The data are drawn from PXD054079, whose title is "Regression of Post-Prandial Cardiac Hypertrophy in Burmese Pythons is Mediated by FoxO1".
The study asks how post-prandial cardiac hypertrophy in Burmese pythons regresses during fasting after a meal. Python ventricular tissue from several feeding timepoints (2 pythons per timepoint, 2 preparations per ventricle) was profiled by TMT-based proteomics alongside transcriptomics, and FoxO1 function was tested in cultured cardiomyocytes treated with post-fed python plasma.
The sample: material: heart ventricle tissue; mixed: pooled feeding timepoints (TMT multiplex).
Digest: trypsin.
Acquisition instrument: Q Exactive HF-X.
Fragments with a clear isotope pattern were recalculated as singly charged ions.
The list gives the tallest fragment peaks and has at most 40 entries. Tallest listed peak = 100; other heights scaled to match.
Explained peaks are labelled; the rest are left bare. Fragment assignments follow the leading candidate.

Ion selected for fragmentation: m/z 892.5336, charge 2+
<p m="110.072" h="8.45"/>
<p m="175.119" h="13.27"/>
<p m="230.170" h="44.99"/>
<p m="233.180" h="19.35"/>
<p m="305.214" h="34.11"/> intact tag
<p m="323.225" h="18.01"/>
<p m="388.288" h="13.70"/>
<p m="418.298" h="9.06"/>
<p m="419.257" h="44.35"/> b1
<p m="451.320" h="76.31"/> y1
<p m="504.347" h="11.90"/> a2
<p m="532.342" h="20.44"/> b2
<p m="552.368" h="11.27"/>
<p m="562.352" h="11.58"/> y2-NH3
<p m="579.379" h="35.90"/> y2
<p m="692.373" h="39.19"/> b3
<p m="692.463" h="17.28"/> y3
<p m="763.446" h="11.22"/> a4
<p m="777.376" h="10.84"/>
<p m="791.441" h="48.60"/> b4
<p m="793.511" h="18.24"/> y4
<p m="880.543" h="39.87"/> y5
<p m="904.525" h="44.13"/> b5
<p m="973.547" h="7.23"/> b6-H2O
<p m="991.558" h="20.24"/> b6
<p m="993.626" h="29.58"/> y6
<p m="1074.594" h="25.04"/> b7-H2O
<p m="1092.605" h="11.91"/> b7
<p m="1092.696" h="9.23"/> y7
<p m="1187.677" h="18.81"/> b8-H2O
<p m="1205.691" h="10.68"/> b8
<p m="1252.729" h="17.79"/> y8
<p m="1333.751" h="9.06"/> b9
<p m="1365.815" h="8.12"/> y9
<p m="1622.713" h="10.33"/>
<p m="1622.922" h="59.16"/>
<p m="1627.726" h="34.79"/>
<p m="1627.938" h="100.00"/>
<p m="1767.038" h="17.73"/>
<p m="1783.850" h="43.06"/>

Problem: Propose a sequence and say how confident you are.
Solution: (tmtpro)-NIC(cam)VLSTIQK(tmtpro)
Assignment confidence: very high
Other contenders: none close

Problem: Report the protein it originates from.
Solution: WD repeat domain phosphoinositide-interacting protein 1 isoform X1 (WIPI1, A0A9F2N9S2), residues 314 to 323.

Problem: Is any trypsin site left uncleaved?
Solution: The peptide contains none.

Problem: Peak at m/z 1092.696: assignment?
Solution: m/z 1092.696 is due to y7, that is, the last 7 residues (VLSTIQK), charge 1+.